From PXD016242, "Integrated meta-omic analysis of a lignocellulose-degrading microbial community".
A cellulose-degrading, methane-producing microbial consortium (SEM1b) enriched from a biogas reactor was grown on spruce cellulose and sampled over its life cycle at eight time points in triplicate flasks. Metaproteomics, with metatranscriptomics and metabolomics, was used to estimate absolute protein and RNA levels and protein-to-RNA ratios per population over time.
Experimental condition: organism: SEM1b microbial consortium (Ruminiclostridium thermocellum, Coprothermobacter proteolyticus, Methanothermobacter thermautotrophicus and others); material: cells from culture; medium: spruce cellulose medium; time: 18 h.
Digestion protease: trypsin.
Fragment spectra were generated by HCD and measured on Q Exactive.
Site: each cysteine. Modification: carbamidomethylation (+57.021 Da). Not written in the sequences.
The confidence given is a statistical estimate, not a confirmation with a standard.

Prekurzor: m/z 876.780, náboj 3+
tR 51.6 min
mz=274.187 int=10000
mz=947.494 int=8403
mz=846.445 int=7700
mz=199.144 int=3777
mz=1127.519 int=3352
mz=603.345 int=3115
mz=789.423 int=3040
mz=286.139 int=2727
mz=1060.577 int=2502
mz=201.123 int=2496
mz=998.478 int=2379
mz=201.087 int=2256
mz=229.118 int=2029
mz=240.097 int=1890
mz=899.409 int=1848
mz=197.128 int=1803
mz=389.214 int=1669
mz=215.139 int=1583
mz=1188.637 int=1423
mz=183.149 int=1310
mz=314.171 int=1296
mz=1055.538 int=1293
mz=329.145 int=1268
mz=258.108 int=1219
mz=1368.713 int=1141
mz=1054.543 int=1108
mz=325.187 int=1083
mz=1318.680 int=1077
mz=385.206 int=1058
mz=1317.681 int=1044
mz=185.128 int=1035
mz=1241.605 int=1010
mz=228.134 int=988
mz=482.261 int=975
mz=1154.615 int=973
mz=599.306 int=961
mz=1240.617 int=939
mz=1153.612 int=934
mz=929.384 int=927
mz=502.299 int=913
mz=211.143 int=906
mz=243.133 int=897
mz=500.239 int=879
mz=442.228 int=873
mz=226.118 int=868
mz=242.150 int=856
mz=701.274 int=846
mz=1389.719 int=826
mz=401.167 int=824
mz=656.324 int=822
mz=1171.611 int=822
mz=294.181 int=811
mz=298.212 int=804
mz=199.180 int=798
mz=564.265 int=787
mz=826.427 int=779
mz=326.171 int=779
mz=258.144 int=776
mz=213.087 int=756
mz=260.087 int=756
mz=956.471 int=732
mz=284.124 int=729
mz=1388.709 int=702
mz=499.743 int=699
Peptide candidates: {"VVVGEDGENVELAEQLTGWTIDVR": "99%"}
PTMs: none; Elemental formula: C114H182N30O41; Calculated mass: 2627.3079 Da; Intensity explained: 77%; Bonds covered: 18 of 23; Source protein: Transcription termination/antitermination protein NusA (nusA, B5Y929); Residues: 313-336; Species: Coprothermobacter proteolyticus; Measured neutral mass: 2627.318 Da
Ions assigned:
mz=274.187 int=10000 [y2]
mz=947.494 int=8403 [y8]
mz=846.445 int=7700 [y7]
mz=199.144 int=3777 [b2]
mz=1127.519 int=3352 [b11]
mz=603.345 int=3115 [y5]
mz=789.423 int=3040 [y6]
mz=286.139 int=2727 [internal VGE]
mz=1060.577 int=2502 [y9]
mz=201.123 int=2496 [internal VE-CO]
mz=998.478 int=2379 [b10]
mz=201.087 int=2256 [internal AE]
mz=229.118 int=2029 [internal VE]
mz=240.097 int=1890 [internal EQ-H2O]
mz=899.409 int=1848 [b9]
mz=197.128 int=1803 [internal LT-H2O]
mz=389.214 int=1669 [y3]
mz=215.139 int=1583 [internal LT]
mz=1188.637 int=1423 [y10]
mz=183.149 int=1310 [none]
mz=314.171 int=1296 [internal ELA]
mz=1055.538 int=1293 [none]
mz=329.145 int=1268 [internal AEQ]
mz=258.108 int=1219 [internal EQ]
mz=1368.713 int=1141 [none]
mz=1054.543 int=1108 [none]
mz=325.187 int=1083 [none]
mz=1318.680 int=1077 [y11 13C]
mz=385.206 int=1058 [internal VVGE]
mz=1317.681 int=1044 [y11]
mz=185.128 int=1035 [internal LA]
mz=1241.605 int=1010 [none]
mz=228.134 int=988 [none]
mz=482.261 int=975 [none]
mz=1154.615 int=973 [none]
mz=599.306 int=961 [b6]
mz=1240.617 int=939 [none]
mz=1153.612 int=934 [none]
mz=929.384 int=927 [none]
mz=502.299 int=913 [y4]
mz=211.143 int=906 [none]
mz=243.133 int=897 [internal EL]
mz=500.239 int=879 [none]
mz=442.228 int=873 [internal LAEQ]
mz=226.118 int=868 [none]
mz=242.150 int=856 [internal QL]
mz=701.274 int=846 [none]
mz=1389.719 int=826 [y12 13C]
mz=401.167 int=824 [internal VGED]
mz=656.324 int=822 [b7]
mz=1171.611 int=822 [y10-NH3]
mz=294.181 int=811 [none]
mz=298.212 int=804 [b3]
mz=199.180 int=798 [none]
mz=564.265 int=787 [none]
mz=826.427 int=779 [none]
mz=326.171 int=779 [none]
mz=258.144 int=776 [none]
mz=213.087 int=756 [none]
mz=260.087 int=756 [none]
mz=956.471 int=732 [none]
mz=284.124 int=729 [none]
mz=1388.709 int=702 [y12]
mz=499.743 int=699 [none]